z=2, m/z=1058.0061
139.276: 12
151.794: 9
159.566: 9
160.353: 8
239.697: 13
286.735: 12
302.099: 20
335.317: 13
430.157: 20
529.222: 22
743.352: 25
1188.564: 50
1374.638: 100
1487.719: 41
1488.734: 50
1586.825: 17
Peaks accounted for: 743.352 (y6), 1188.564 (y10), 1374.638 (y11), 1487.719 (y12), 302.099 (b3), 430.157 (b4), 529.222 (b5), 1488.734 (y12 13C)
Candidate: DGEQVVLWMNTVGPYHNR, probability 0.90
Formula: C93H139N27O28S
Calculated monoisotopic mass: 2114.0004 Da
Share of listed intensity explained: 78%
Bond coverage: 7 of 17
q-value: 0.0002
From protein: Transmembrane 9 superfamily member (LOC118269116, A0A9R0D4G3)
Residues: 25-42
Precursor neutral mass: 2113.998 Da
Residues whose order the peaks leave open: D1-E3, M9-V12, G13-R18

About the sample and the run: The study covers Spodoptera frugiperda and Trichoplusia ni. Experimental condition: strain: High Five; material: cells; extract: tryptic peptides, high pH reversed-phase prefractionated; method: MaxQuant Andromeda peak list, HCD FTMS. Proteins were digested with trypsin. Fragments with a clear isotope pattern were recalculated as singly charged ions.